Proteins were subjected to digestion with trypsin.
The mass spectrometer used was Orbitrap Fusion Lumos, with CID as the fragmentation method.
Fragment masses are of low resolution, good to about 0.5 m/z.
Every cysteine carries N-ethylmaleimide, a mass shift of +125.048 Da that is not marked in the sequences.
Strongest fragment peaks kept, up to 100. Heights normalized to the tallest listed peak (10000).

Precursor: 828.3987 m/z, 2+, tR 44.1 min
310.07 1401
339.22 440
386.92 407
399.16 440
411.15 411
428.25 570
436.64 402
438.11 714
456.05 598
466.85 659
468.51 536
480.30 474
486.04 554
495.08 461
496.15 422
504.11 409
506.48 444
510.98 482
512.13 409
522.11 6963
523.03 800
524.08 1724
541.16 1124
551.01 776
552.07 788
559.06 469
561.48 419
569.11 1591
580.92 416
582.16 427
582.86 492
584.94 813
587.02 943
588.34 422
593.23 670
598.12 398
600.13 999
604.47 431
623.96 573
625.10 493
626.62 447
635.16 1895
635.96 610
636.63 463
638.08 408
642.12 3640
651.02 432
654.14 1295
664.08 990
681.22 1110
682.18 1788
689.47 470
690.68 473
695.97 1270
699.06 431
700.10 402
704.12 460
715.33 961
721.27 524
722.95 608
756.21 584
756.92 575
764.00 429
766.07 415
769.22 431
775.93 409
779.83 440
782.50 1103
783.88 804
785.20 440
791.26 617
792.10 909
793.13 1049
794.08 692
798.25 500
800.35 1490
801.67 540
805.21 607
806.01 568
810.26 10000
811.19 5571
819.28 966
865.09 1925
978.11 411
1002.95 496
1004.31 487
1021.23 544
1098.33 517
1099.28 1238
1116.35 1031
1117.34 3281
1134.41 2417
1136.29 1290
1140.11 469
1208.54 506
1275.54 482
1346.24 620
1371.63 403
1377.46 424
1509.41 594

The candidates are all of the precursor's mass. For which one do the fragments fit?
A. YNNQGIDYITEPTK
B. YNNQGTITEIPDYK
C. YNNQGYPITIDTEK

Pick B, YNNQGTITEIPDYK. b and y ions with a match: 6 for A, 14 for B and 5 for C.

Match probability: 99%
Fragment ions:
310.07  y2
504.11  y4-H2O
522.11  y4
523.03  y4 isotope
559.06  b5-H2O
635.16  y5
635.96  y5 isotope
791.26  b7
819.28  p-H2O²⁺
1004.31  b9-NH3
1021.23  b9
1116.35  b10-H2O
1117.34  b10-NH3
1134.41  b10